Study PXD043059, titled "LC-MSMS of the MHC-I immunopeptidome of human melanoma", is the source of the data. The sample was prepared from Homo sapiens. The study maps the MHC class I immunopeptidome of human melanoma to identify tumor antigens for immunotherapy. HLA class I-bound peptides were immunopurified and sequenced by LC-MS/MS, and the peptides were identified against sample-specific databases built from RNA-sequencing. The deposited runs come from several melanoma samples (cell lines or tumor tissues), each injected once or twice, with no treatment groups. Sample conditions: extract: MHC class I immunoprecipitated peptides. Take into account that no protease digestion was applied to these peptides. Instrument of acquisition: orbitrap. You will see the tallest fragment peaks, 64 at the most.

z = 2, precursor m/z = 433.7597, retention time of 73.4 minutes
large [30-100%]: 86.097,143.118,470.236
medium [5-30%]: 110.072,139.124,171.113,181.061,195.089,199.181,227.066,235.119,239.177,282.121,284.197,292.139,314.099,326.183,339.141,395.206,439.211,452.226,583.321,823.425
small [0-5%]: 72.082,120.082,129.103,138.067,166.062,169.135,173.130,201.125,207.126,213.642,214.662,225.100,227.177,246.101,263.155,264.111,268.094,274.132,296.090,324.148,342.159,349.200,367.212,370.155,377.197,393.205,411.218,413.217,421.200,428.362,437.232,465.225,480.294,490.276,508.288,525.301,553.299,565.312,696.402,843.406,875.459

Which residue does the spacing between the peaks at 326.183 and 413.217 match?
That is a gap of 87.034, so it matches serine (S) (residue mass 87.032).

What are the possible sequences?
GLLLGSHGL (confidence 0.98)

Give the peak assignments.
326.183: y3 | 413.217: y4 | 470.236: y5 | 583.321: y6 | 696.402: y7 | 171.113: b2 | 284.197: b3 | 395.206: y4-H2O | 452.226: y5-H2O | 565.312: y6-H2O | 143.118: a2 | 195.089: int(HG) | 199.181: int(LL-CO) | 225.100: int(SH) | 227.177: int(LL) | 264.111: int(GSH-H2O) | 282.121: int(GSH) | 339.141: int(GSHG) | 86.097: Imm-L/I | 110.072: Imm-H

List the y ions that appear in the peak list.
y3, y4, y5, y6 and y7.

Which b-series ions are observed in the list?
b2 and b3.

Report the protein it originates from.
M-phase inducer phosphatase 2 (CDC25B, P30305), residues 31 to 39.

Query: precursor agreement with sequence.
Error in ppm: +3.1 (calculated m/z 433.7584).